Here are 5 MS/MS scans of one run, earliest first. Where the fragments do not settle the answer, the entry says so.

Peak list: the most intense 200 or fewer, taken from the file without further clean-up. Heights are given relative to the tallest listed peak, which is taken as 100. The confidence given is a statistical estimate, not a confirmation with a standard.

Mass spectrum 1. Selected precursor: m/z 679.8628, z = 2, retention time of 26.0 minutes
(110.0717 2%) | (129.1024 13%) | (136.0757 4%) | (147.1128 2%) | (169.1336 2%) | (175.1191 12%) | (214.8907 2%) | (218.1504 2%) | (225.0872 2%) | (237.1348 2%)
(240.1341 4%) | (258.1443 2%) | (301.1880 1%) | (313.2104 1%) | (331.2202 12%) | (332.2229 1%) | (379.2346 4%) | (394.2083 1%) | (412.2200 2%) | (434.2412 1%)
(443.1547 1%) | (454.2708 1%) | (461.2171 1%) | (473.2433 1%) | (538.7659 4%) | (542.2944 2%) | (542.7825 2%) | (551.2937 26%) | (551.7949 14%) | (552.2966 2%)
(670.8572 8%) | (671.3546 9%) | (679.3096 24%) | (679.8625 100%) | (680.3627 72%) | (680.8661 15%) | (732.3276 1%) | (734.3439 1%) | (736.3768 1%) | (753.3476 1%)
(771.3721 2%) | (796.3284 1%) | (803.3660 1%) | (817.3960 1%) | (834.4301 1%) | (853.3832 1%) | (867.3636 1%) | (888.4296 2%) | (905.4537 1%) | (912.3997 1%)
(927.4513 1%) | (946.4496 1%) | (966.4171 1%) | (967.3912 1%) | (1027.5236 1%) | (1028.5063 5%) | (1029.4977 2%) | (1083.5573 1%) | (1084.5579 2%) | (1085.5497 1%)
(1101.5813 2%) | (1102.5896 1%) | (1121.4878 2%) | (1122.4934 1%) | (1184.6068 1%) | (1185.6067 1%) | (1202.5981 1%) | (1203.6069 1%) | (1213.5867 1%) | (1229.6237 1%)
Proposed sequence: KEPVAGSPFDRR
Assignment confidence: 0.90
Alternative assignments: none
Modifications: none; Molecular formula: C59H95N19O18; Source protein: Hypermethylated in cancer 2 protein (Hic2, Q9JLZ6)
Annotated peaks: 175.1191: y1; 240.1341: b2-H2O; 258.1443: b2; 313.2104: y2-H2O; 331.2202: y2; 332.2229: y2 13C; 412.2200: internal-PVAGS; 454.2708: b4; 542.2944: y10-H2O^2+; 542.7825: y10-NH3^2+; 551.2937: y10^2+; 551.7949: y10^2+ 13C; 552.2966: y10^2+ 13C2; 670.8572: precursor-H2O^2+; 671.3546: precursor-NH3^2+; 679.8625: precursor^2+; 680.3627: precursor^2+ 13C; 680.8661: precursor^2+ 13C2; 817.3960: y7-NH3; 834.4301: y7; 888.4296: y8-NH3; 905.4537: y8; 1028.5063: b10; 1084.5579: y10-NH3; 1101.5813: y10; 1102.5896: y10 13C; 1184.6068: b11; 1185.6067: b11 13C; 1213.5867: y11-NH3

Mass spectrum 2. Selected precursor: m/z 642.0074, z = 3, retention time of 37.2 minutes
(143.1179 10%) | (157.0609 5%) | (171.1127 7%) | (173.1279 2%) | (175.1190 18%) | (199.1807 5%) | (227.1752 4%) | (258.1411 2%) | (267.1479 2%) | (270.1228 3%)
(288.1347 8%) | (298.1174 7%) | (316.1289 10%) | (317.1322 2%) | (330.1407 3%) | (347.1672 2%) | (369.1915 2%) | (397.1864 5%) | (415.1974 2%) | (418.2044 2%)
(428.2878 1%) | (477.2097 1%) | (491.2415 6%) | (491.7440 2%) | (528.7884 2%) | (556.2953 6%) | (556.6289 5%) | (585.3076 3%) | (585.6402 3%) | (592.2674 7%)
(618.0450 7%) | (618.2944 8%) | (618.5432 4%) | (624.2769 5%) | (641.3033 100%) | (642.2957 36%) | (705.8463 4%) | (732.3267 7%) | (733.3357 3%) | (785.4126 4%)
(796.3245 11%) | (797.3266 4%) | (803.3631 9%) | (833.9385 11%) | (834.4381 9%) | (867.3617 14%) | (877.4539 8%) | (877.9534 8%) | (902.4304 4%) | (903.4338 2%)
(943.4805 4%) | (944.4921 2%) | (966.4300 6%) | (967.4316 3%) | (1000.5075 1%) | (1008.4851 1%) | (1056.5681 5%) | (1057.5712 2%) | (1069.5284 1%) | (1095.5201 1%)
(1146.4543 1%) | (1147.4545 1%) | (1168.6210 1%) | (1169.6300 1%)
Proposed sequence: GISPMNRPPLSDKNIER
Assignment confidence: 0.90
Alternative assignments: none
Modifications: none; Molecular formula: C81H138N26O26S; Source protein: UAP56-interacting factor (Fyttd1, Q91Z49)
Annotated peaks: 143.1179: a2; 171.1127: b2; 175.1190: y1; 556.2953: y14^3+; 556.6289: y14^3+ 13C; 585.3076: y15^3+; 585.6402: y15^3+ 13C; 785.4126: y13^2+; 833.9385: y14^2+; 834.4381: y14^2+ 13C; 877.4539: y15^2+; 877.9534: y15^2+ 13C; 1168.6210: y10; 1169.6300: y10 13C

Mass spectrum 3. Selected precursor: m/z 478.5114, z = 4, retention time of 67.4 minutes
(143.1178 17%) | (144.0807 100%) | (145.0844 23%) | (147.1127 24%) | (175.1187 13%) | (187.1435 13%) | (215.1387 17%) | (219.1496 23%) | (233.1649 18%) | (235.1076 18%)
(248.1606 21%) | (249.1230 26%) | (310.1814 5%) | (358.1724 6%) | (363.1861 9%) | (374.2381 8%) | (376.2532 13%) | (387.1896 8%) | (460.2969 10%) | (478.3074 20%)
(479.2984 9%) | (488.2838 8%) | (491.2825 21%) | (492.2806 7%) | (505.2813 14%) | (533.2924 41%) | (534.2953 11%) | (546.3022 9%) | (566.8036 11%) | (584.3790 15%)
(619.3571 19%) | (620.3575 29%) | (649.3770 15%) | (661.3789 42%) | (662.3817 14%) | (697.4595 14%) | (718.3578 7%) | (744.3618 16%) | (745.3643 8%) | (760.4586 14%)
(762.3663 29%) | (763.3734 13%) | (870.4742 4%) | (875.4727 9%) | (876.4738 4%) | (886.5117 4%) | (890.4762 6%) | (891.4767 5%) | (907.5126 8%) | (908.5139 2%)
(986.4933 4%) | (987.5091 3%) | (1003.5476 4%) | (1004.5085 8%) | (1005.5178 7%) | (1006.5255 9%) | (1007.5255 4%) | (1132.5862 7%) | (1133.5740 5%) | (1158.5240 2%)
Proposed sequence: unidentified

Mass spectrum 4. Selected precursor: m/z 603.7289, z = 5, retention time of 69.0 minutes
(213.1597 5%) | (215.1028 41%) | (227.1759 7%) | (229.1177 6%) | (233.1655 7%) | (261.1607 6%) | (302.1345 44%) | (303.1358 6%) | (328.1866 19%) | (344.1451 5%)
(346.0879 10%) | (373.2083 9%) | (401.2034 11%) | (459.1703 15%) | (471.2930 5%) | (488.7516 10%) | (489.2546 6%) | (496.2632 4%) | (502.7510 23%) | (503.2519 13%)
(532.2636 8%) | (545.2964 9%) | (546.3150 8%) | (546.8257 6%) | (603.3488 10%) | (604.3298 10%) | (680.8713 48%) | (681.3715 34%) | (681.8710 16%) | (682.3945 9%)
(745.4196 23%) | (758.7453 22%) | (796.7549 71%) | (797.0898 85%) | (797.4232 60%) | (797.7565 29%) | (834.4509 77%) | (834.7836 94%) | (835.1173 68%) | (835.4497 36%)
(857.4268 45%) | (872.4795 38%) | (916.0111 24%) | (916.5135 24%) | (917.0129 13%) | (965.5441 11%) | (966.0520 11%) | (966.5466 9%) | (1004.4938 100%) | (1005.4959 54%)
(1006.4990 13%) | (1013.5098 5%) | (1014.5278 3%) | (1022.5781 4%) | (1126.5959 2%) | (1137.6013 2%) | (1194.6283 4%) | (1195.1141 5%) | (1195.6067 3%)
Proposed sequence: SVDVILDDDLVDKVKPGDRIQVVGTYR
Assignment confidence: 0.90
Alternative assignments: none
Modifications: none; Molecular formula: C132H220N36O44; Source protein: DNA replication licensing factor MCM3 (Mcm3, P25206)
Annotated peaks: 213.1597: internal-VI; 215.1028: internal-VD; 227.1759: internal-IL; 229.1177: internal-LD; 302.1345: b3; 303.1358: b3 13C; 328.1866: internal-DVI; 344.1451: internal-LDD; 346.0879: internal-DDD; 373.2083: a4; 401.2034: b4; 459.1703: internal-LDDD; 471.2930: internal-DKVK; 546.3150: y9^2+; 680.8713: y12^2+; 681.3715: y12^2+ 13C; 681.8710: y12^2+ 13C2; 796.7549: y21^3+; 797.0898: y21^3+ 13C; 797.4232: y21^3+ 13C2; 797.7565: y21^3+ 13C3; 834.4509: y22^3+; 834.7836: y22^3+ 13C; 835.1173: y22^3+ 13C2; 835.4497: y22^3+ 13C3; 857.4268: b8; 916.0111: y16^2+; 916.5135: y16^2+ 13C; 917.0129: y16^2+ 13C2; 965.5441: y17^2+; 966.0520: y17^2+ 13C; 966.5466: y17^2+ 13C2; 1194.6283: y21^2+

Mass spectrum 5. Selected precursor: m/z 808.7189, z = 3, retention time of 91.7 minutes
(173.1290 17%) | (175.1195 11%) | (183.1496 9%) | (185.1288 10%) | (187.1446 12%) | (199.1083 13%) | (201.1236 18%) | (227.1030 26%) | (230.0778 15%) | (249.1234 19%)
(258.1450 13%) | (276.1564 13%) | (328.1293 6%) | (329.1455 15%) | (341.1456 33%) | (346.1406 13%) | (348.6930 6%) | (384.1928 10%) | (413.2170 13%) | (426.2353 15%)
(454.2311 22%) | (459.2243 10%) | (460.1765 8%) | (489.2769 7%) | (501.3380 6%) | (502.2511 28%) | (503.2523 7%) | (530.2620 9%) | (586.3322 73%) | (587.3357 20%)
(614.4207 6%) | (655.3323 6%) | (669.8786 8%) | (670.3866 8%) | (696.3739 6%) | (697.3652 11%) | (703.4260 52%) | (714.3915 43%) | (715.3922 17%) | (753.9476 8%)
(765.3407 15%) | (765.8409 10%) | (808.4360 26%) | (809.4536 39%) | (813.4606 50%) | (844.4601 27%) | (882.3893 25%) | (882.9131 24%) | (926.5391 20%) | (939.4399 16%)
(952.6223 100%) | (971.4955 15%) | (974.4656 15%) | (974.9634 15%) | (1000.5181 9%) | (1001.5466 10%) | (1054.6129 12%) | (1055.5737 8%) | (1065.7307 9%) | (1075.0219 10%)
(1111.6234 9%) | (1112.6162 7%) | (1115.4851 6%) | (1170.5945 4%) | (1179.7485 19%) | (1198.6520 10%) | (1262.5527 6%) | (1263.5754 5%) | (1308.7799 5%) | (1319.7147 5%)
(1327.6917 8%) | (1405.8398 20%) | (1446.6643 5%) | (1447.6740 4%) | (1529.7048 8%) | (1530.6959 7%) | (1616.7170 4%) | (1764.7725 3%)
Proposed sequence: EFSLAIFSPDFDRSYFPEEK
Assignment confidence: 0.90
Alternative assignments: none
Modifications: none; Molecular formula: C114H158N24O35
Annotated peaks: 249.1234: a2; 258.1450: y2-H2O; 276.1564: y2; 346.1406: b3-H2O; 459.2243: b4-H2O; 502.2511: y4; 503.2523: y4 13C; 530.2620: b5-H2O; 765.3407: y12^2+; 765.8409: y12^2+ 13C; 882.3893: y14^2+; 974.4656: y16^2+; 974.9634: y16^2+ 13C; 1529.7048: y12; 1530.6959: y12 13C; 1616.7170: y13

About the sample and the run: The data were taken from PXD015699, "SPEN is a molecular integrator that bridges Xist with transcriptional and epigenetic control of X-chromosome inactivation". Sample source (organism): Mus musculus. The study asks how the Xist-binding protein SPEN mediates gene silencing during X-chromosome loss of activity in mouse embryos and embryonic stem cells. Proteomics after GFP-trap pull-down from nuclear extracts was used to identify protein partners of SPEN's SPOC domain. Experimental condition: material: nuclear extract; extract: GFP-trap immunoprecipitate. Proteins were subjected to digestion with trypsin. Acquisition: HCD on Q Exactive HF-X.